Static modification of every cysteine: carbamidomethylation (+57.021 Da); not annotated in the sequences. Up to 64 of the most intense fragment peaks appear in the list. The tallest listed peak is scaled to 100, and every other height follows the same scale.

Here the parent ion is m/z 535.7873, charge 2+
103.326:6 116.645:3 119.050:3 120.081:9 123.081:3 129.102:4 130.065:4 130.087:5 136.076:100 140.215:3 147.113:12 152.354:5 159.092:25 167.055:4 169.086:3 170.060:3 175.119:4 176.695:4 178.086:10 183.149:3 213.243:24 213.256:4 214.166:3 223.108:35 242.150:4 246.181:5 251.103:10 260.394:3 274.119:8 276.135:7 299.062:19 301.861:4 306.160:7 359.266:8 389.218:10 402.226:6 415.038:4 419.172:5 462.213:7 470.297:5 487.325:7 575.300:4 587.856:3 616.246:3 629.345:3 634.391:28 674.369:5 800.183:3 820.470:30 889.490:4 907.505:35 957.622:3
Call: YSWFQLVK - very strong, 99%
Mods: none
Calculated monoisotopic mass: 1069.5597 Da
Precursor error: +0.4 ppm
Explained intensity: 72%
Cleavages seen: 7 of 7
Source protein: Brain-specific angiogenesis inhibitor 3 (BAI3, A0A2B4SXN2)
Protein positions: 767-774
Observed mass: 1069.560 Da
Residues the ladder does not order: none
Annotated peaks: Imm-Y at 136.08; y7 at 907.51; a2 at 223.11; y6 at 820.47; y5 at 634.39; Imm-W at 159.09; y1 at 147.11; b2 at 251.10; int. FQL at 389.22; Imm-F at 120.08; y3 at 359.27; int. SW at 274.12; int. WFQ at 462.21; y4 at 487.33; int. FQ at 276.14; y6-17^2 at 402.23; y2 at 246.18; y1-17 at 130.09; b3-18 at 419.17; y4-17 at 470.30; y1-18 at 129.10; y7-18 at 889.49; int. WFQL at 575.30; int. QL at 242.15

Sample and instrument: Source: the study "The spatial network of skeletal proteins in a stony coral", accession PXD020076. Species sampled: Stylophora pistillata. Bleached skeletal powder cross-linked with BS3 (5 or 10 mM), decalcified in 0.5 M EDTA into soluble and insoluble fractions, SDS-PAGE stacked, in-gel trypsin digestion; C18 reversed-phase LC-MS/MS on Q Exactive HF, cross-link search. Sample details: material: skeleton (cleaned skeletal powder); treatment: BS3 cross-linking; extract: EDTA-soluble skeletal organic matrix. The peptides result from digestion with trypsin. Acquired on Q Exactive HF.